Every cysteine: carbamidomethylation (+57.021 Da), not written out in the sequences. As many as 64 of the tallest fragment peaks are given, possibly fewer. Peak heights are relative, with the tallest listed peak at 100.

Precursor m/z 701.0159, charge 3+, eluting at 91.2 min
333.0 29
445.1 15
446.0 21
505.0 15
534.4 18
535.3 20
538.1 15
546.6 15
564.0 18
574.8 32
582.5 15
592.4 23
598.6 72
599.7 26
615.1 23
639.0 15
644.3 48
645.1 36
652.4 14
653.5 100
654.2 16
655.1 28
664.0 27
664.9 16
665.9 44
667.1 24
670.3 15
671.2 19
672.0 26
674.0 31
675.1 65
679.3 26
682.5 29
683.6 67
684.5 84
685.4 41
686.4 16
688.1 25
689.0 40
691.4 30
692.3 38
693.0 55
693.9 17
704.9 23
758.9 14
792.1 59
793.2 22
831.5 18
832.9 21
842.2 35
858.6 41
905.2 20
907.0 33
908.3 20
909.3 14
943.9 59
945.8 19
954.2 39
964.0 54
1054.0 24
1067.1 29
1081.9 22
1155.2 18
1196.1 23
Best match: VDAVDDPELLELVEM[Oxidation]ELR
Match probability: 99%
Could also be: nothing close
Elemental formula: C90H149N21O34S | Calculated monoisotopic mass: 2100.0297 Da | Precursor error: -1.8 ppm | Share of listed intensity explained: 34% | Backbone bonds with an ion: 12 of 17 | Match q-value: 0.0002 | Observed mass: 2100.026 Da | Order taken from the database: V1-D2, P7-L9, M15-E16
Ions assigned:
y(4) 564.0
y(5) 693.0
y(6) 792.1
y(7) 905.2
y(9)²⁺ 574.8
y(14)²⁺ 858.6
y(15)²⁺ 908.3
y(16)²⁺ 943.9
b(6) 615.1
b(9) 954.2
b(10) 1067.1
b(10)²⁺ 534.4
b(11)²⁺ 598.6
b(12)²⁺ 655.1
b(13)²⁺ 704.9
b(16)²⁺ 907.0
b(17)²⁺ 964.0
y(5) 13C 693.9
y(6) 13C 793.2

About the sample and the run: Proteins were cut into peptides with trypsin. For these spectra the fragmentation method was CID. The fragment scans are low resolution (about ±0.5 m/z).